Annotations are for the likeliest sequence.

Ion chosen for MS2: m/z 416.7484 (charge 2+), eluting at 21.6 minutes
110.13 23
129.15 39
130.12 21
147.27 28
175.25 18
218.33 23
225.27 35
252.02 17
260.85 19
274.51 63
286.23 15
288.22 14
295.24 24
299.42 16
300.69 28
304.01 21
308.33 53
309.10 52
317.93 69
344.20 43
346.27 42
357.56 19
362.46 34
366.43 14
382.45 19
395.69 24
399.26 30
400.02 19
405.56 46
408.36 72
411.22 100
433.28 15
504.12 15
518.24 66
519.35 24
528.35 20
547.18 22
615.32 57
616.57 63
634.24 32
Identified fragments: 147.27 y(1), 218.33 y(2), 346.27 y(3), 433.28 y(4), 260.85 y(5) 2+, 615.32 b(6), 129.15 y(1)-H2O, 295.24 b(3)-H2O
Best candidate: QALSSKAK
Estimated confidence: favoured
Precursor neutral mass: 831.482 Da

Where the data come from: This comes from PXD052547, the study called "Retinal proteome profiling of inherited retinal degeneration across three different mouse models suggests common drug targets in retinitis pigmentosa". The sample comes from Mus musculus. The study profiles the retinal proteome of three inherited retinal degeneration mouse models (rd10, RhoP23H/WT and Rpe65 knockout) against age- and sex-matched wild-type mice to find shared disease pathways and drug targets in retinitis pigmentosa. Cohorts were raised at two institutions and measured in three facilities with data-dependent or data-independent acquisition. The runs here are P23H heterozygous retinas from one data-dependent acquisition cohort. Conditions of this sample: material: retina; genotype: RhoP23H/WT heterozygous; health: retinitis pigmentosa model (autosomal dominant). Proteolysis was carried out with trypsin. The spectra come from Orbitrap Fusion Lumos, and fragmentation was by HCD. Fragment masses are of low resolution, good to about 0.5 m/z.